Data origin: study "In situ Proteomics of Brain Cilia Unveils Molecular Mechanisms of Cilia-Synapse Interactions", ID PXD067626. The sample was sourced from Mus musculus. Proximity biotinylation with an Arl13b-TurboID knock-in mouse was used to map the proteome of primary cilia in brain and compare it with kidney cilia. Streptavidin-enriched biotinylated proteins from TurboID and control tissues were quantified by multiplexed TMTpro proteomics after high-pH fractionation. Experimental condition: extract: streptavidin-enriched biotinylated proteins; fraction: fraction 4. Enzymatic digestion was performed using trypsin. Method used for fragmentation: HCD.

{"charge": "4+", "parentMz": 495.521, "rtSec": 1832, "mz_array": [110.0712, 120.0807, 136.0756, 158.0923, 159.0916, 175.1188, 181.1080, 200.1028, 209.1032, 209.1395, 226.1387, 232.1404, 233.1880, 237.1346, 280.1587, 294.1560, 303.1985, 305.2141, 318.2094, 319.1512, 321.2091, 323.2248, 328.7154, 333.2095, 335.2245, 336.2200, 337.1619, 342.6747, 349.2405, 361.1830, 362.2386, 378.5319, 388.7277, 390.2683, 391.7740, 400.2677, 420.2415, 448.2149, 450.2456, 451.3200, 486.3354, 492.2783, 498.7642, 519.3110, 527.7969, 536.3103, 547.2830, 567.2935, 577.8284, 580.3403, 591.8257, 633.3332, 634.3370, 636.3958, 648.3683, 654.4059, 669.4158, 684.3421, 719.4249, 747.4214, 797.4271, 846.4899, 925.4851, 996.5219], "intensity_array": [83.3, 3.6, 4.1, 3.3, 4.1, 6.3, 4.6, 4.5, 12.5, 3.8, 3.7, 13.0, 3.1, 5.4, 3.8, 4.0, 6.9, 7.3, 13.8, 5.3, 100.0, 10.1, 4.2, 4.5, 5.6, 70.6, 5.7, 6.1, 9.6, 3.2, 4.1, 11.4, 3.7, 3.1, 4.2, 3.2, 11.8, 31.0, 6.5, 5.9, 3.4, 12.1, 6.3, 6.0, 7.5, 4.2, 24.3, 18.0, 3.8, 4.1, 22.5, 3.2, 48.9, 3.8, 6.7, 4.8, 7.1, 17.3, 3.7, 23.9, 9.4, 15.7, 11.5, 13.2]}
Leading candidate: [TMTpro]-DVDLVHAQIHVSEGR
Certainty: 99%
Calculated mass: 1978.0557 Da
Explained intensity: 60%
Observed mass: 1978.055 Da
Labelled peaks:
110.0712  imm(H)
634.3370  b3
448.2149  y4
547.2830  y5
747.4214  b4
591.8257  b8²⁺
567.2935  y10²⁺
684.3421  y6
846.4899  b5
996.5219  y9
232.1404  y2
209.1032  internal HA
492.2783  b6²⁺
420.2415  b1
925.4851  y8
378.5319  y10³⁺
797.4271  y7
527.7969  b7²⁺
305.2141  intact tag
648.3683  b9²⁺
450.2456  internal HAQI
498.7642  y9²⁺
175.1188  y1
342.6747  y6²⁺
519.3110  b2
337.1619  internal HAQ
237.1346  internal VH
181.1080  internal HA-CO
200.1028  internal AQ
209.1395  internal VH-CO
719.4249  a4
158.0923  y1-NH3
361.1830  y3